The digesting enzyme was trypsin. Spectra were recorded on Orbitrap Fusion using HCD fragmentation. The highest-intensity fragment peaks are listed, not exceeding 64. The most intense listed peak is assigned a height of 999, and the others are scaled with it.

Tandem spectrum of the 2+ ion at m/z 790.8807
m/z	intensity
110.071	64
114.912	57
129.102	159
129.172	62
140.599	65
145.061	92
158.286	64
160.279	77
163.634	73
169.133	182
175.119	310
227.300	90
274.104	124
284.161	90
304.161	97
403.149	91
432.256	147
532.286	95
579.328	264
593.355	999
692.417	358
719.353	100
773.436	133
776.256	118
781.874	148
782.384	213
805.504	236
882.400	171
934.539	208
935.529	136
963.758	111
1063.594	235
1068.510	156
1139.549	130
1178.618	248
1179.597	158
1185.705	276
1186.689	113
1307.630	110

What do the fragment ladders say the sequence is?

At charge 2+, a precursor m/z of 790.8807 gives a neutral mass of 1579.747 Da.

y series, read from the C-terminus, beginning at water plus a proton (19.018):
y1 175.119: +156.101 = R
y2 304.161: +129.042 = E
y3 432.256: +128.095 = K
y4 579.328: +147.072 = F
y5 692.417: +113.089 = L/I
y6 805.504: +113.087 = L/I
y7 934.539: +129.035 = E
y8 1063.594: +129.055 = E
y9 1178.618: +115.024 = D
From the final y ion to the full peptide (MH+): 402.14 = a gap of unknown composition

b series, N-terminal end first, starting from the mass of a proton (1.007):
b2 145.061: +144.054 = a gap consistent with G + S
b3 274.104: +129.043 = E
b4 403.149: +129.045 = E
b ion 776.256: +373.107 = a gap of unknown composition

These steps get as far as <144.054>EEDEELLFKER, leaving the gaps open. Leu and Ile weigh the same, so both are written L.

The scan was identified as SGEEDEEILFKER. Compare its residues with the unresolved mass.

144.054 Da is SG, whose residues add up to 144.053.
Calculated mass 1579.737 Da; observed 1579.747 Da.

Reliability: 0.90
Peak annotations: 145.061 = b2 | 175.119 = y1 | 274.104 = b3 | 304.161 = y2 | 403.149 = b4 | 432.256 = y3 | 532.286 = y8^2 | 579.328 = y4 | 692.417 = y5 | 776.256 = b7 | 781.874 = precursor-H2O^2 | 805.504 = y6 | 934.539 = y7 | 1063.594 = y8 | 1178.618 = y9 | 1307.630 = y10